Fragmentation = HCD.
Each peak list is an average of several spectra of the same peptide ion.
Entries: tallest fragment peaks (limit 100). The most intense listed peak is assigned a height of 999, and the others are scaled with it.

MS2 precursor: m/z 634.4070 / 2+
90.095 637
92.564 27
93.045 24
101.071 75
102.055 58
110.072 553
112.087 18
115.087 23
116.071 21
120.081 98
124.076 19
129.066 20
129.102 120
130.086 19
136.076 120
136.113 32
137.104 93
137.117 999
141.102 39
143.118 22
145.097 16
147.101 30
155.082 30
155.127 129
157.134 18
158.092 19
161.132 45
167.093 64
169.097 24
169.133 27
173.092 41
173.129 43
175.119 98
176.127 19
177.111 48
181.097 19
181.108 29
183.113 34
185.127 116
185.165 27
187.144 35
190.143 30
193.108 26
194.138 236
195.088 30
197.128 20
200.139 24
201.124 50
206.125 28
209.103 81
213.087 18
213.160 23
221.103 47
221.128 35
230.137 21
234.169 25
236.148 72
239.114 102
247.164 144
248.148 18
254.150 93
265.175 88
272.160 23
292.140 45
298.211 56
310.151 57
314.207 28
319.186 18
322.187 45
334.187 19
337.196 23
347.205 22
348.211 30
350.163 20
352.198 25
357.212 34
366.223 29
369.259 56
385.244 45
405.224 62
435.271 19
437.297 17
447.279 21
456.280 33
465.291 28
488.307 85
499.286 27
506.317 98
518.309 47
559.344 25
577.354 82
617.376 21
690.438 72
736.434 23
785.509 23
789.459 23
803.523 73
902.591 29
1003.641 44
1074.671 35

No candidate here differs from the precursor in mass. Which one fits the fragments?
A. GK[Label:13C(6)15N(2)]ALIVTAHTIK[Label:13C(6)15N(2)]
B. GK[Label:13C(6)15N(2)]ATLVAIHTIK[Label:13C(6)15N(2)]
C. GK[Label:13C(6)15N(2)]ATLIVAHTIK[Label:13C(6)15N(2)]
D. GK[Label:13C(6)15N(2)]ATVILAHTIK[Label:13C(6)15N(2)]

Answer D: GK[Label:13C(6)15N(2)]ATVILAHTIK[Label:13C(6)15N(2)]. Match counts for b and y ions: 8 for A, 10 for B, 10 for C and 13 for D.

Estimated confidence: 0.99
Labelled peaks: 155.13 -> y1+ | 369.26 -> y3+ | 506.32 -> y4+ | 577.35 -> y5+ | 690.44 -> y6+ | 803.52 -> y7+ | 902.59 -> y8+ | 1003.64 -> y9+ | 1074.67 -> y10+ | 194.14 -> b2+ | 265.18 -> b3+ | 366.22 -> b4+ | 465.29 -> b5+ | 137.12 -> y1-H2O+ | 488.31 -> y4-H2O+ | 559.34 -> y5-H2O+ | 785.51 -> y7-H2O+ | 176.13 -> b2-H2O+ | 177.11 -> b2-NH3+ | 247.16 -> b3-H2O+ | 248.15 -> b3-NH3+ | 348.21 -> b4-H2O+ | 447.28 -> b5-H2O+ | 437.30 -> a5+ | 254.15 -> internal-ATV-H2O | 272.16 -> internal-ATV | 292.14 -> internal-AHT-H2O | 298.21 -> internal-ILA | 310.15 -> internal-AHT | 314.21 -> internal-TVI | 322.19 -> internal-LAH | 334.19 -> internal-HTI-H2O | 352.20 -> internal-HTI | 385.24 -> internal-ATVI | 435.27 -> internal-ILAH | 110.07 -> H immonium